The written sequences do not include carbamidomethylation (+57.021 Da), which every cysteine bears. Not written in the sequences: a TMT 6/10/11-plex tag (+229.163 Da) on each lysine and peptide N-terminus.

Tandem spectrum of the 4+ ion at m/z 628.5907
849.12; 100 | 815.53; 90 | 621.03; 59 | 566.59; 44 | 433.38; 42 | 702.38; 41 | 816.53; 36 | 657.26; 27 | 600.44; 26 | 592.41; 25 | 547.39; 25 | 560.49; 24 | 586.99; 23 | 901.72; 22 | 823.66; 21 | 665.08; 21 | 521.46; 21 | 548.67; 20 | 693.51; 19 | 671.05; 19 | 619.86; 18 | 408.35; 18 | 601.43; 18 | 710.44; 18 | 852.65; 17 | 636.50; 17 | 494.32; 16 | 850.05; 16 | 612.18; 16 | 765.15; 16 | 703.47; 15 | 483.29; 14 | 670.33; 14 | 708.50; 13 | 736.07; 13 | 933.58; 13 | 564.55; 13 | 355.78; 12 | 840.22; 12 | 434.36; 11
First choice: DMIILPEMVGSMVGVYNGK [very strong]
Mods: only the fixed ones
Calculated monoisotopic mass: 2510.3353 Da
Matched intensity: 61%
Bond coverage: 12 of 18
Protein: Small ribosomal subunit protein uS19 (RPS15, P62841)
Species: Homo sapiens
Order not fixed by the main ion series: D1-I4, P6-E7, G14-V15, G18-K19
Assignments: 355.78: y4(2+) | 433.38: y2 | 434.36: y2+i | 483.29: y7(2+) | 547.39: y3 | 592.41: y9(2+) | 621.03: y10(2+) | 636.50: b9(2+) | 665.08: b10(2+) | 670.33: y11(2+) | 702.38: b4 | 703.47: b4+i | 708.50: b11(2+) | 710.44: y4 | 736.07: y12(2+) | 815.53: b5 | 816.53: b5+i | 823.66: b13(2+) | 849.12: y14(2+) | 901.72: b15(2+)

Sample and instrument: The sample comes from Homo sapiens. Sample conditions: fraction: 2. The protease used was trypsin. Instrument and fragmentation method: Orbitrap Fusion Lumos, CID. MS2 resolution: low (0.5 m/z tolerance).